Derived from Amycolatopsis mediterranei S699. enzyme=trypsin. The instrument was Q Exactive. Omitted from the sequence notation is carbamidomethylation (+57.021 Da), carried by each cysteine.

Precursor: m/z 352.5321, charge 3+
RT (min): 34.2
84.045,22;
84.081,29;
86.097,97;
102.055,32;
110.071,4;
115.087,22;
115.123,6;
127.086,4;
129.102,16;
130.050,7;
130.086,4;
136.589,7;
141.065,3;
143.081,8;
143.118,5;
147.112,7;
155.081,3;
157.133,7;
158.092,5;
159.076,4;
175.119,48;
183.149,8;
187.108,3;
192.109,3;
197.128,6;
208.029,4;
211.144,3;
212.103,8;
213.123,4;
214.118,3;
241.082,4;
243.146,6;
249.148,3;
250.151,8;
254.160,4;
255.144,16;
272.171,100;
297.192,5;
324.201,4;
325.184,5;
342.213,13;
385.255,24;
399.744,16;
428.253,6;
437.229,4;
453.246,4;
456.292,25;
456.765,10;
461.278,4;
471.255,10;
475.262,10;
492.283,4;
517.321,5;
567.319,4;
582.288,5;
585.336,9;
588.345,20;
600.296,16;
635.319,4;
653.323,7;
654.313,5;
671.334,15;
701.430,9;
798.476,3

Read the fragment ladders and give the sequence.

The precursor, m/z 352.5321 with charge state 3+, has neutral mass 1054.574 Da.

y ions, from the C-terminus, starting at water plus a proton (19.018):
y1 175.119: +156.101 = R
y2 272.171: +97.052 = P
y3 385.255: +113.084 = L/I
y4 456.292: +71.037 = A
y5 585.336: +129.044 = E
Interval from the last y ion to the full peptide (MH+): 470.25 = a stretch of undetermined residues

From the N-terminus, the b series, with one proton (1.007) as its origin:
b2 243.146: +242.139 = a gap that may be E + L/I, or K + N (this step gives no order)
b3 342.213: +99.067 = V
b4 471.255: +129.042 = E
b5 600.296: +129.041 = E
b6 671.334: +71.038 = A
Difference between MH+ less water and the last b ion: 366.24 = a stretch of undetermined residues

Partial sequence: [242.139]VEEALPR. I and L are not distinguished.

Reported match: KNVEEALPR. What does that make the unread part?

KN accounts for the 242.139 gap (calc. 242.138).
Calculated mass 1054.577 Da; observed 1054.574 Da.

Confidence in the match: confident
Ions assigned: 84.05 [imm E-H2O]; 84.08 [imm K-NH3]; 86.10 [imm L/I]; 102.06 [imm E]; 136.59 [y2²⁺]; 158.09 [y1-NH3]; 175.12 [y1]; 183.15 [int. LP-CO]; 211.14 [int. LP]; 214.12 [int. NV]; 243.15 [b2]; 254.16 [y2-H2O]; 255.14 [y2-NH3]; 272.17 [y2]; 324.20 [b3-H2O]; 325.18 [b3-NH3]; 342.21 [b3]; 385.26 [y3]; 453.25 [b4-H2O]; 456.29 [y4]; 471.26 [b4]; 567.32 [y5-H2O]; 582.29 [b5-H2O]; 585.34 [y5]; 600.30 [b5]; 653.32 [b6-H2O]; 654.31 [b6-NH3]; 671.33 [b6]